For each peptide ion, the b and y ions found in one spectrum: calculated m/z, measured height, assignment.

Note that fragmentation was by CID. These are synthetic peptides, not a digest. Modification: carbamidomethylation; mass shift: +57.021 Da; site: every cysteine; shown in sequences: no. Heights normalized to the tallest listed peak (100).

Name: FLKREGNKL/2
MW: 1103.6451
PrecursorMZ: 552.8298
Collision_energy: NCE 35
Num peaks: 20
216.134 1 y4 2+
260.197 3 y2
261.160 2 b2
337.703 1 b5 2+
358.706 1 y6 2+
366.214 1 b6 2+
374.240 1 y3
389.255 1 b3
422.754 13 y7 2+
431.261 3 y4
479.296 7 y8 2+
487.283 100 b8 2+
560.304 1 y5
674.398 5 b5
716.405 7 y6
731.420 1 b6
844.500 10 y7
845.463 10 b7
957.584 1 y8
973.558 1 b8

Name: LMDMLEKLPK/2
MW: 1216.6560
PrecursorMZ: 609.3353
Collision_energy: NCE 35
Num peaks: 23
244.166 34 y2
245.132 14 b2
357.250 23 y3
360.159 32 b3
364.239 2 y6 2+
429.760 12 y7 2+
431.214 1 b7 2+
485.345 33 y4
487.273 59 y8 2+
487.756 59 b8 2+
491.199 9 b4
536.282 5 b9 2+
552.793 52 y9 2+
604.283 1 b5
614.387 13 y5
727.471 35 y6
733.326 22 b6
858.512 33 y7
861.421 16 b7
973.539 82 y8
974.505 100 b8
1071.558 6 b9
1104.579 6 y9

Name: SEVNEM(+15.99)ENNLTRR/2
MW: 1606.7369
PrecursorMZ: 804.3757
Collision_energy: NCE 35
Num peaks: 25
316.150 3 b3
331.220 2 y2
387.222 5 y6 2+
430.193 2 b4
432.268 2 y3
451.744 3 y7 2+
525.261 27 y8 2+
545.352 2 y4
559.236 9 b5
589.783 5 y9 2+
646.804 6 y10 2+
659.395 3 y5
696.338 100 y11 2+
706.271 4 b6
717.320 6 b12 2+
835.314 6 b7
902.480 3 y7
949.357 2 b8
1049.516 1 y8
1063.400 1 b9
1176.484 4 b10
1178.558 1 y9
1277.531 1 b11
1292.601 1 y10
1433.633 15 b12

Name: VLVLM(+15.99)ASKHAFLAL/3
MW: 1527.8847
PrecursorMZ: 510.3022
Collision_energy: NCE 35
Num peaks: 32
203.139 3 y2
213.160 10 b2
312.228 2 b3
316.223 1 y3
336.197 1 y6 2+
400.245 1 y7 2+
425.312 1 b4
429.760 1 b8 2+
463.292 1 y4
479.279 1 y9 2+
498.289 2 b9 2+
533.807 1 b10 2+
534.329 1 y5
552.797 1 y10 2+
572.348 1 b5
607.342 3 b11 2+
609.339 7 y11 2+
643.385 2 b6
658.873 59 y12 2+
663.884 31 b12 2+
671.388 1 y6
699.402 100 b13 2+
715.415 9 y13 2+
730.417 1 b7
799.482 1 y7
858.512 1 b8
886.515 1 y8
957.552 1 y9
995.571 1 b9
1066.608 1 b10
1104.587 1 y10
1217.671 1 y11

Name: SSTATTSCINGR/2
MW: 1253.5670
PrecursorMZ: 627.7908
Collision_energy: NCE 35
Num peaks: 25
232.140 8 y2
276.119 2 b3
346.183 27 y3
347.156 10 b4
353.669 1 y6 2+
404.193 1 y7 2+
448.204 11 b5
454.716 4 y8 2+
459.267 16 y4
490.235 4 y9 2+
540.759 26 y10 2+
549.251 9 b6
584.275 2 y11 2+
619.298 100 y5
636.284 1 b7
706.330 59 y6
796.314 4 b8
807.378 59 y7
908.425 52 y8
909.398 32 b9
979.463 15 y9
1023.441 8 b10
1080.463 4 b11
1080.510 4 y10
1167.542 1 y11

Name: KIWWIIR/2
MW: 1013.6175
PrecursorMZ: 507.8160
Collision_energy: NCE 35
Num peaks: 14
175.119 4 y1
242.186 6 b2
288.203 4 y2
294.187 1 y4 2+
387.227 1 y5 2+
401.287 8 y3
428.266 5 b3
443.769 1 y6 2+
587.366 21 y4
614.345 2 b4
727.429 3 b5
773.446 100 y5
840.513 6 b6
886.530 52 y6

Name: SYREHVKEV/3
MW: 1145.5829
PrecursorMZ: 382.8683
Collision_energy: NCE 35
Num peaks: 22
118.086 6 y1
188.116 1 y3 2+
204.106 1 b3 2+
247.129 4 y2
251.103 4 b2
268.627 1 b4 2+
306.179 14 y5 2+
337.156 80 b5 2+
370.701 19 y6 2+
375.224 22 y3
386.690 3 b6 2+
407.204 3 b3
448.751 44 y7 2+
450.738 76 b7 2+
474.292 39 y4
515.259 100 b8 2+
530.283 23 y8 2+
536.246 11 b4
611.351 2 y5
673.305 13 b5
740.394 1 y6
772.374 21 b6

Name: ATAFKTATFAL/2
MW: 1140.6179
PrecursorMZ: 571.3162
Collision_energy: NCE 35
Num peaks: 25
173.092 4 b2
203.139 11 y2
244.129 2 b3
260.150 1 b5 2+
346.192 1 b7 2+
350.207 8 y3
391.198 13 b4
396.716 1 b8 2+
451.255 17 y4
470.250 22 b9 2+
485.274 13 y9 2+
505.769 100 b10 2+
519.293 10 b5
522.292 3 y5
535.798 4 y10 2+
620.340 11 b6
623.340 8 y6
691.377 21 b7
751.435 17 y7
792.425 17 b8
898.503 16 y8
939.493 40 b9
969.540 27 y9
1010.531 27 b10
1070.588 1 y10